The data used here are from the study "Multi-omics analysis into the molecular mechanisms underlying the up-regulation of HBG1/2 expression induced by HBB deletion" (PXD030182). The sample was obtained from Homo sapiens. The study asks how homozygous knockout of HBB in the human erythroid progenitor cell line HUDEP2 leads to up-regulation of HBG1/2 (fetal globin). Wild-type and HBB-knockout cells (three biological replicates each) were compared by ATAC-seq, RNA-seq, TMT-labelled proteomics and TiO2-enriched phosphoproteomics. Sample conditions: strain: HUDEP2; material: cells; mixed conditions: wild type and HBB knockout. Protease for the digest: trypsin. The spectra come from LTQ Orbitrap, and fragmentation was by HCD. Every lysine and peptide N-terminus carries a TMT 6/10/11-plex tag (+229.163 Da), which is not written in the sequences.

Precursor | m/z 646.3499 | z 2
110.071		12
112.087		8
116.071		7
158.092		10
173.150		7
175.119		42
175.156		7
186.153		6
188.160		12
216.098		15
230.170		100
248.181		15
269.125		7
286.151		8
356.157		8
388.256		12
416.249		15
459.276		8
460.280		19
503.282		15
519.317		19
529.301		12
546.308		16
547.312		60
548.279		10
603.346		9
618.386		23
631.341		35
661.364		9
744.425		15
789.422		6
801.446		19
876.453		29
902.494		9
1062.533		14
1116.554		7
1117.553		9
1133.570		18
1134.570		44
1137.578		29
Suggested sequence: WSQLGTSQR 0.99
Modified residues: only the fixed ones | Mass error: -2.4 ppm | Share of listed intensity explained: 48% | Bonds covered: 7 of 8 | Species: Homo sapiens | Order not shown by the fragments: S7-Q8
Fragment assignments:
110.071		12 ?
112.087		8 immonium R-NH3
116.071		7 ?
158.092		10 y1-NH3
173.150		7 ?
175.119		42 y1
175.156		7 ?
186.153		6 ?
188.160		12 ?
216.098		15 ?
230.170		100 intact tag
248.181		15 ?
269.125		7 ?
286.151		8 y2-NH3
356.157		8 ?
388.256		12 a1
416.249		15 b1
459.276		8 ?
460.280		19 ?
503.282		15 b2
519.317		19 ?
529.301		12 ?
546.308		16 ?
547.312		60 ?
548.279		10 y5
603.346		9 a3
618.386		23 ?
631.341		35 b3
661.364		9 y6
744.425		15 b4
789.422		6 y7
801.446		19 b5
876.453		29 y8
902.494		9 b6
1062.533		14 ?
1116.554		7 ?
1117.553		9 ?
1133.570		18 ?
1134.570		44 ?
1137.578		29 ?